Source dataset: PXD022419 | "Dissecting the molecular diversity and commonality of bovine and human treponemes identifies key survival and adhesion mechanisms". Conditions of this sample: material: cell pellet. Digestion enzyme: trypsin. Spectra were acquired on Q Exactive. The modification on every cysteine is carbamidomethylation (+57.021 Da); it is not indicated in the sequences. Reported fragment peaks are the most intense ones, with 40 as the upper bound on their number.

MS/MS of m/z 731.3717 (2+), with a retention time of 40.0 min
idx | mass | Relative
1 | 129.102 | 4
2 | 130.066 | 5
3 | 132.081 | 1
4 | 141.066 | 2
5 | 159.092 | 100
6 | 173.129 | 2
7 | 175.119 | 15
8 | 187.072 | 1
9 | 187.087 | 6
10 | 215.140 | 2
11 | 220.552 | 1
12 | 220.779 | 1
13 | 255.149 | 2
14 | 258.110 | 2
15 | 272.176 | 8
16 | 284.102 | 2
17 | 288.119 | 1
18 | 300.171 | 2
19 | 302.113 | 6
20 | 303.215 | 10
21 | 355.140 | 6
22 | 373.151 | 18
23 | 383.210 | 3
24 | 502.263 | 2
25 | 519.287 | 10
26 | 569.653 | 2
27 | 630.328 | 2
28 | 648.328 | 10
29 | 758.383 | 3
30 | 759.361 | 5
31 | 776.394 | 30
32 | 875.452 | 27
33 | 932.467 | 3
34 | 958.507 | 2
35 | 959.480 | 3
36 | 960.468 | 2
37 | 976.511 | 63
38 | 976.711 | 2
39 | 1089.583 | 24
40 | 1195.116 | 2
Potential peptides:
1. ADWLTVQESEKR [0.99]
Modifications: none
Elemental formula: C63H100N18O22
Calculated monoisotopic mass: 1460.7260 Da
Error: +2.0 ppm
Explained intensity: 90%
Neutral mass: 1460.729 Da
Order not fixed by the main ion series: A1-D2, S9-E10
Assignments:
imm(W): 159.092
y1: 175.119
b2: 187.072
internal LT: 215.140
internal QE: 258.110
internal WL-CO: 272.176
internal WL: 300.171
internal DW: 302.113
y2: 303.215
b3-H2O: 355.140
b3: 373.151
y4-NH3: 502.263
y4: 519.287
y5-H2O: 630.328
y5: 648.328
y6-H2O: 758.383
y6-NH3: 759.361
y6: 776.394
y7: 875.452
y8-H2O: 958.507
y8-NH3: 959.480
y8: 976.511
y9: 1089.583